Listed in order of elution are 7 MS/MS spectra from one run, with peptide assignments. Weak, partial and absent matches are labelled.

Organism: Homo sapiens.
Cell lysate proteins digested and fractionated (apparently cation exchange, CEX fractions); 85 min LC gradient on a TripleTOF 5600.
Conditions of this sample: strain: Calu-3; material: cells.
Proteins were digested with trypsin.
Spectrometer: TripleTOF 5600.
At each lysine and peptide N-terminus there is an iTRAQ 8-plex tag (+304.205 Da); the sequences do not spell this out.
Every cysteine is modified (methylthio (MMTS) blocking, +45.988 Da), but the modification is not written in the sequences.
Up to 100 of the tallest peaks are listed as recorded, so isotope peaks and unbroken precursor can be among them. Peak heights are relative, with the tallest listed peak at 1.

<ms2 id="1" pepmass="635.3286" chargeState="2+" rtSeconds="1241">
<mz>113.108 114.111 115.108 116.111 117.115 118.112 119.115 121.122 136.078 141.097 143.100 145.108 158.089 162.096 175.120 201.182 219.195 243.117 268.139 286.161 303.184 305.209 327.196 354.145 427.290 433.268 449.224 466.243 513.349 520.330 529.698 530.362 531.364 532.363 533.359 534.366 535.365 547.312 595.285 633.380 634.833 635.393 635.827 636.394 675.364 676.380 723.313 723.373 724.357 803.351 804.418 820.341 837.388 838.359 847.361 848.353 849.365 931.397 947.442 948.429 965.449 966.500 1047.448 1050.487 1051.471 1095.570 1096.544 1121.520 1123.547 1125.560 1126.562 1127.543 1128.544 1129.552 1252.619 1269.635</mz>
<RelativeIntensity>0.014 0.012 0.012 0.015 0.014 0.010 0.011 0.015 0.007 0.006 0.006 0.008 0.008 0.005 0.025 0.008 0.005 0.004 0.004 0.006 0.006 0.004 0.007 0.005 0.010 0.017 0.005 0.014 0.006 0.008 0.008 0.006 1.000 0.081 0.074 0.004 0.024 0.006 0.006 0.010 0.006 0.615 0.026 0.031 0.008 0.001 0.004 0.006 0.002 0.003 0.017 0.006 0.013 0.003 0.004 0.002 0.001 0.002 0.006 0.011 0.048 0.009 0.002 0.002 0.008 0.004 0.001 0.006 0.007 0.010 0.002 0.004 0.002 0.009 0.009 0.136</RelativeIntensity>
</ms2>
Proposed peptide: QNQEYQR
ID confidence: 90%
Could also be: none found
Calculated monoisotopic mass: 1268.6416 Da
Mass error: +0.8 ppm
Bonds covered: 5 of 6
From protein: Keratin, type I cytoskeletal 19 (KRT19, P08727)
Organism: Homo sapiens
Fragment assignments:
175.12	y1
466.24	y3
595.29	y4
837.39	y6
433.27	b1
547.31	b2
804.42	b4
136.08	imm Y
113.11	reporter
114.11	reporter
115.11	reporter
116.11	reporter
117.12	reporter
118.11	reporter
119.12	reporter
121.12	reporter

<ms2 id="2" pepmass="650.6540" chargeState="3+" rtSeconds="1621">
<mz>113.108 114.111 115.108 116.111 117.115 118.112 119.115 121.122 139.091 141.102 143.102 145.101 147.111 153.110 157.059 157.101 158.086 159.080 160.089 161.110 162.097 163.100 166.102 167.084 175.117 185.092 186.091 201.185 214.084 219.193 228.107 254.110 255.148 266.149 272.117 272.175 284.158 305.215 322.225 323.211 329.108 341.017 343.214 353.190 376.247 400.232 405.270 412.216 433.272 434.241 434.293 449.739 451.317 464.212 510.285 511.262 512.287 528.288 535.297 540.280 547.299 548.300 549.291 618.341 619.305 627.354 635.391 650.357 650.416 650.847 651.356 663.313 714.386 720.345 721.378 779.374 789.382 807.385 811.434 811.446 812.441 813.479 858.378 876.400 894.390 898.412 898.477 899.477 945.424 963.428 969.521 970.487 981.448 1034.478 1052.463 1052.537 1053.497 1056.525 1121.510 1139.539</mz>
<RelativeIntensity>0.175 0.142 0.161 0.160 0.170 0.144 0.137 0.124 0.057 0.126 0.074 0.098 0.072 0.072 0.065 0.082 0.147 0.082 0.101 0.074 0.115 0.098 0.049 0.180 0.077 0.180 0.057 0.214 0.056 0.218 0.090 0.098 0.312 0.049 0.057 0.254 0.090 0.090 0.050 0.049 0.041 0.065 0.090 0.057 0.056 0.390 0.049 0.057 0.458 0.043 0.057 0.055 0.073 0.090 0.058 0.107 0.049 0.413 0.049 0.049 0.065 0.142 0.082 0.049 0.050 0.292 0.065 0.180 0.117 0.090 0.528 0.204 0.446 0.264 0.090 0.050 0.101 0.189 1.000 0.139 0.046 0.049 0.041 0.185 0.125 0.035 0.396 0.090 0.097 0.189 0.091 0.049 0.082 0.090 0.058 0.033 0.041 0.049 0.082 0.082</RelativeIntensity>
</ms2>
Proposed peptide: QDDGSSSASPSVQGAPR
ID confidence: 99%
Could also be: none found
Calculated monoisotopic mass: 1948.9393 Da
Mass error: +0.4 ppm
Bonds covered: 16 of 16
From protein: WAS protein family homolog 6 (WASH6P, Q9NQA3)
Organism: Homo sapiens
Fragment assignments:
175.12	y1
272.18	y2
343.21	y3
400.23	y4
528.29	y5
627.35	y6
714.39	y7
811.45	y8
898.48	y9
449.74	y9^2+
969.52	y10
1056.53	y11
433.27	b1
548.30	b2
663.31	b3
720.35	b4
807.39	b5
981.45	b7
1052.46	b8
255.15	y2-NH3
511.26	y5-NH3
789.38	b5-H2O
876.40	b6-H2O
963.43	b7-H2O
1034.48	b8-H2O
1121.51	b9-H2O
405.27	a1
185.09	SP internal
540.28	PSVQGA internal
305.22	whole tag
113.11	reporter
114.11	reporter
115.11	reporter
116.11	reporter
117.12	reporter
118.11	reporter
119.12	reporter
121.12	reporter
899.48	y9 M+1

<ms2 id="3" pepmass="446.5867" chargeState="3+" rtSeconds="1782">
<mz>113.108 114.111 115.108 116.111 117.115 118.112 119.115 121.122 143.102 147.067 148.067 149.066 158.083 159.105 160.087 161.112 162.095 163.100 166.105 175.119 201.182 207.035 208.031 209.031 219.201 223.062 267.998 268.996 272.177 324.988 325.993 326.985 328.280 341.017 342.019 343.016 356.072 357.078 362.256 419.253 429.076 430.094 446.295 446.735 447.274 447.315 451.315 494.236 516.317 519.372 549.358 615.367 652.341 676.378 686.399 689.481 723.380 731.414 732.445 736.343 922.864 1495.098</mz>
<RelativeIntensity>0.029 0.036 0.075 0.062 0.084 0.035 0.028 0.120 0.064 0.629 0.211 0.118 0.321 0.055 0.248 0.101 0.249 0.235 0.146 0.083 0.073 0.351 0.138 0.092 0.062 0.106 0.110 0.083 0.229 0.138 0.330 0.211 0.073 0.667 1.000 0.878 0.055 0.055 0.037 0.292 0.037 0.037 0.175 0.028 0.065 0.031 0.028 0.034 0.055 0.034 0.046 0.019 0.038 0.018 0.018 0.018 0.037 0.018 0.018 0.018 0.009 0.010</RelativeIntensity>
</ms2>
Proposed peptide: NPVAPAPDPR
ID confidence: 90%
Could also be: none found
Calculated monoisotopic mass: 1336.7406 Da
Mass error: -1.7 ppm
Bonds covered: 6 of 9
From protein: Small subunit processome component 20 homolog (UTP20, O75691)
Organism: Homo sapiens
Fragment assignments:
175.12	y1
272.18	y2
652.34	y6
723.38	y7
419.25	b1
516.32	b2
615.37	b3
113.11	reporter
114.11	reporter
115.11	reporter
116.11	reporter
117.12	reporter
118.11	reporter
119.12	reporter
121.12	reporter

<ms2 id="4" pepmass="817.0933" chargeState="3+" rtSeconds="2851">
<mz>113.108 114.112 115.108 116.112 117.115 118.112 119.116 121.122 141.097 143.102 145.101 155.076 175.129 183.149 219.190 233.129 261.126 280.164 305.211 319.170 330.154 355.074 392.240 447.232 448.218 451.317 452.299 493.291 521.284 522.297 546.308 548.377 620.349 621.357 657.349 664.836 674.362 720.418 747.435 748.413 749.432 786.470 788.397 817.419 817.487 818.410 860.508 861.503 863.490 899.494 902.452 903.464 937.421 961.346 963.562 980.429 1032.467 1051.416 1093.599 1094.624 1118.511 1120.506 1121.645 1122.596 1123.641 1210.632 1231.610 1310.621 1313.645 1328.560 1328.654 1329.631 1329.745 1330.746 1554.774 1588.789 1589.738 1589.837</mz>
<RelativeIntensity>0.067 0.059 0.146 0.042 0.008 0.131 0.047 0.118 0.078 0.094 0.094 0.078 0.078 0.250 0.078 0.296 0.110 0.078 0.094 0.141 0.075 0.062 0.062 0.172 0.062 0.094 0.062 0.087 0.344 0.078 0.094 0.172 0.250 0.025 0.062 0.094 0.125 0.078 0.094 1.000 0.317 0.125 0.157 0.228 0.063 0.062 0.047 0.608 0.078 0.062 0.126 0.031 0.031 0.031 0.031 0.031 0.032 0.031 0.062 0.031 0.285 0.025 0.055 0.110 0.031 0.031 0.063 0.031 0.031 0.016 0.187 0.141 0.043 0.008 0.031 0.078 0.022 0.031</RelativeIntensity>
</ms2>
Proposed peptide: SEVQIPYPLSENNQVQSGR
ID confidence: 99%
Could also be: none found
Calculated monoisotopic mass: 2448.2552 Da
Mass error: +1.2 ppm
Bonds covered: 14 of 18
From protein: Squalene monooxygenase (SQLE, Q14534)
Organism: Homo sapiens
Fragment assignments:
319.17	y3
447.23	y4
546.31	y5
674.36	y6
788.40	y7
902.45	y8
1118.51	y10
1231.61	y11
1328.65	y12
664.84	y12^2+
1588.79	y14
392.24	b1
521.28	b2
620.35	b3
748.41	b4
861.50	b5
1310.62	y12-H2O
493.29	a2
720.42	a4
305.21	whole tag
113.11	reporter
114.11	reporter
115.11	reporter
116.11	reporter
117.12	reporter
118.11	reporter
119.12	reporter
121.12	reporter
621.36	b3 M+1

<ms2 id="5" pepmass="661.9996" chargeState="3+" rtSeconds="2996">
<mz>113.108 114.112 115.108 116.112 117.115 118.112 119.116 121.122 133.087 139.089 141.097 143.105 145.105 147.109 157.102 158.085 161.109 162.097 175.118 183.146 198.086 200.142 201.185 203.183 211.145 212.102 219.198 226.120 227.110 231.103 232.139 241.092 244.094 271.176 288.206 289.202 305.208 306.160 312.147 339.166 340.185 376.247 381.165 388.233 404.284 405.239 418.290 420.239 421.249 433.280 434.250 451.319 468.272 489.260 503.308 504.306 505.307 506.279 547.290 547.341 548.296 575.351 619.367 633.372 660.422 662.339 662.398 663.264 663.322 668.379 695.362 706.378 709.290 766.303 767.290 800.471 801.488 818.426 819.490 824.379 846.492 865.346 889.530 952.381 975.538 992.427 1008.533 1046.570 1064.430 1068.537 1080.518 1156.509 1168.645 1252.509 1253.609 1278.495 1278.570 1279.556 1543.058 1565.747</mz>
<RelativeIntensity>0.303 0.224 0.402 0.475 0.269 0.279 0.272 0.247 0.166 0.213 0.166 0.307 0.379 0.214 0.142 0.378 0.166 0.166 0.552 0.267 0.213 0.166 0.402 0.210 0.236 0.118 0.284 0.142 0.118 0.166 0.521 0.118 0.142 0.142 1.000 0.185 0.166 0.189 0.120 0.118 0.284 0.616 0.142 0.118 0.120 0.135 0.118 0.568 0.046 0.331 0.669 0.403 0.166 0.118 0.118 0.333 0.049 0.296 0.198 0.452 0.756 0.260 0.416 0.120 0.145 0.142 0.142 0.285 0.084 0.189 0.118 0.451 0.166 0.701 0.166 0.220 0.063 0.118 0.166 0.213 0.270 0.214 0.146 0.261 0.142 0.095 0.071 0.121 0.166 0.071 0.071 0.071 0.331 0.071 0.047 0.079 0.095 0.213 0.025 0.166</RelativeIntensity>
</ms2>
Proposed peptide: AGDM[Oxidation]ENAENILTVMR
ID confidence: 99%
Could also be: none found
Calculated monoisotopic mass: 1982.9708 Da
Mass error: +3.1 ppm
Bonds covered: 11 of 14
From protein: Leucine-rich PPR motif-containing protein, mitochondrial (LRPPRC, P42704)
Organism: Homo sapiens
Fragment assignments:
175.12	y1
306.16	y2
506.28	y4
619.37	y5
846.49	y7
975.54	y8
1046.57	y9
376.25	b1
433.28	b2
548.30	b3
824.38	b5
489.26	y4-NH3
992.43	b7-NH3
113.11	reporter
114.11	reporter
115.11	reporter
116.11	reporter
117.12	reporter
118.11	reporter
119.12	reporter
121.12	reporter

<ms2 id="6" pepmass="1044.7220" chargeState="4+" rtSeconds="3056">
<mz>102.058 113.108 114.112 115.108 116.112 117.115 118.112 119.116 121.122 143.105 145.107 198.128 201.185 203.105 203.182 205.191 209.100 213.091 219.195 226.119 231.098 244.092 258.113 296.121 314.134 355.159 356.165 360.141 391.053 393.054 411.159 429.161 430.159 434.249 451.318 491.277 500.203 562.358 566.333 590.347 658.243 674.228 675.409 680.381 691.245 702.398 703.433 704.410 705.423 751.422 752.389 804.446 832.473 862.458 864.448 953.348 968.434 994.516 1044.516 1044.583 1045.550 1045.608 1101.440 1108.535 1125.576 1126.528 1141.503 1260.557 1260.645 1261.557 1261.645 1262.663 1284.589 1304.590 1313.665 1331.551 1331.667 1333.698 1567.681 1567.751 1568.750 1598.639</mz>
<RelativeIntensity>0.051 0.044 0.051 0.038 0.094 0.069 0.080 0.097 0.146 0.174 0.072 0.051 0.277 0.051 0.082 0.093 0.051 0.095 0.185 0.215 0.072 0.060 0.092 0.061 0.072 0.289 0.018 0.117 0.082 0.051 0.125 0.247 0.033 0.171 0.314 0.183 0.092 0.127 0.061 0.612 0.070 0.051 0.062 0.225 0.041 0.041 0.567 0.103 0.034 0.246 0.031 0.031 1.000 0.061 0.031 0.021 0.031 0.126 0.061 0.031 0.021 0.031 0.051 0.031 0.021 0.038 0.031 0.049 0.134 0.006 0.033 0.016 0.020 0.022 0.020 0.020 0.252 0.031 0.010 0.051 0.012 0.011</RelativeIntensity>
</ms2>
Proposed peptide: EGVIEPDTDAPQEMGDENAEITEEM[Oxidation]MDQANDK
ID confidence: 35%
Could also be: EGVIEPDTDAPQEM[Oxidation]GDENAEITEEMMDQANDK (30%); EGVIEPDTDAPQEMGDENAEITEEMM[Oxidation]DQANDK (20%)
The site of the modification is ambiguous.
From protein: Hsc70-interacting protein (ST13, P50502)
Organism: Homo sapiens
Fragment assignments, taking the likeliest candidate:
451.32	y1
680.38	y3
751.42	y4
994.52	y6
434.25	b1
491.28	b2
590.35	b3
703.43	b4
832.47	b5
1260.65	b9
1331.67	b10
862.46	y5-NH3
1108.54	y7-NH3
1313.67	b10-H2O
562.36	a3
226.12	PQ internal
231.10	TE internal
244.09	EN internal
314.13	PDT internal
355.16	PQE internal
360.14	TEE internal
429.16	PDTD internal
430.16	DENA internal
500.20	PDTDA internal
113.11	reporter
114.11	reporter
115.11	reporter
116.11	reporter
117.12	reporter
118.11	reporter
119.12	reporter
121.12	reporter
356.17	PQE internal M+1
1261.65	b9 M+1

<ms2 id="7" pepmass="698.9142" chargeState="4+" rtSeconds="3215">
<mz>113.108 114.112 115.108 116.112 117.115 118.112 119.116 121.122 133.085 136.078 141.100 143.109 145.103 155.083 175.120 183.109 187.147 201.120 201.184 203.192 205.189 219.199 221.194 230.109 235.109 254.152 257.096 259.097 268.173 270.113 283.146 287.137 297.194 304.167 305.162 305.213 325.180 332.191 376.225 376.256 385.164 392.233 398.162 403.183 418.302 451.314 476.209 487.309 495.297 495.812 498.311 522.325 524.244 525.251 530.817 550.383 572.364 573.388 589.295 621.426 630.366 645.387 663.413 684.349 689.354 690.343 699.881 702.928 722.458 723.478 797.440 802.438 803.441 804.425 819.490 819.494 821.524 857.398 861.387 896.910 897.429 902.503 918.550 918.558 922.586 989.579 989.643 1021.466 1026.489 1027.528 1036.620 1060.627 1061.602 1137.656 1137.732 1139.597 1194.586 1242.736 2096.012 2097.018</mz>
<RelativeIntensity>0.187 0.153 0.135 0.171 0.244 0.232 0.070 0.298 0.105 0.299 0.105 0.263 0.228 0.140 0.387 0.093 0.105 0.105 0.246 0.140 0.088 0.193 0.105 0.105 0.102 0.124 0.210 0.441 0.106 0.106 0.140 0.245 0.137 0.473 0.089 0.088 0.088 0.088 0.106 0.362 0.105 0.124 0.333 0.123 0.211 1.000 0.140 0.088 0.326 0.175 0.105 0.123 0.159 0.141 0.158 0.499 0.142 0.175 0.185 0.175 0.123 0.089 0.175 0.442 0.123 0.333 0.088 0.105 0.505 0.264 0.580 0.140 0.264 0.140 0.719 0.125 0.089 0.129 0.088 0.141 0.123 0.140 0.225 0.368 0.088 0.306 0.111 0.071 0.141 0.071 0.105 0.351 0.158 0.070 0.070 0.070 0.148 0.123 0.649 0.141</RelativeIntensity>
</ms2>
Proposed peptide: LSGTVGVAAVTAGPGLTNTVTAVK
ID confidence: 99%
Could also be: none found
Calculated monoisotopic mass: 2791.6269 Da
Mass error: +0.3 ppm
Bonds covered: 14 of 23
From protein: 2-hydroxyacyl-CoA lyase 2 (ILVBL, A1L0T0)
Organism: Homo sapiens
Fragment assignments:
451.31	y1
550.38	y2
621.43	y3
722.46	y4
821.52	y5
922.59	y6
1036.62	y7
1137.66	y8
702.93	y11^2+
418.30	b1
819.49	b6
918.56	b7
989.58	b8
1060.63	b9
487.31	b2-H2O
645.39	b4-H2O
1242.74	b11-H2O
305.21	whole tag
113.11	reporter
114.11	reporter
115.11	reporter
116.11	reporter
117.12	reporter
118.11	reporter
119.12	reporter
121.12	reporter